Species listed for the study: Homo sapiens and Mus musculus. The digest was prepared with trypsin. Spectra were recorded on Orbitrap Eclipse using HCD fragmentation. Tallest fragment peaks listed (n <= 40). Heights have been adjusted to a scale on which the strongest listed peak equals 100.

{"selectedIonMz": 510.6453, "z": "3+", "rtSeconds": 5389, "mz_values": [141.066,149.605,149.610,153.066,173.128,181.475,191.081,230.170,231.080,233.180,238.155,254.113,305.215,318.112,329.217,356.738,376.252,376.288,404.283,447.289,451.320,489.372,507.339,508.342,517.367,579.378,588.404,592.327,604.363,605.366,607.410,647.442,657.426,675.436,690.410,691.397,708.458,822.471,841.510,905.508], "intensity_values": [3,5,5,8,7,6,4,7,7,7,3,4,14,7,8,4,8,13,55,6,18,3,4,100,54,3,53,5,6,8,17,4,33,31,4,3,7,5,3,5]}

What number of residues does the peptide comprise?
Residue count: 9.

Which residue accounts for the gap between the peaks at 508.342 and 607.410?
The observed gap, 99.068, agrees with the residue mass of valine (V), 99.068.

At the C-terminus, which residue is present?
The residue is lysine (K).

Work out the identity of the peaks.
* 451.32 = y(1)
* 508.34 = y(2)
* 607.41 = y(3)
* 708.46 = y(4)
* 404.28 = b(1)
* 517.37 = b(2)
* 588.40 = b(3)
* 675.44 = b(4)
* 822.47 = b(5)
* 657.43 = b(4)-H2O
* 905.51 = b(6)-H2O
* 376.29 = a(1)
* 489.37 = a(2)
* 647.44 = a(4)
* 305.22 = whole tag

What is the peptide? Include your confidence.
(+304.21)-VIASM(+15.99)TVGK(+304.21)
Estimated confidence: very high, 99%

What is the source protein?
AP-1 complex subunit beta-1 (AP1B1, Q10567, Homo sapiens), residues 37 to 45 (shared; other genes: 1).

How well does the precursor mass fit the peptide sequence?
We calculate m/z 510.6454, so the error is -0.2 ppm.

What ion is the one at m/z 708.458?
The signal at m/z 708.458 is annotated y(4): the last 4 residues (TVGK), charge 1+.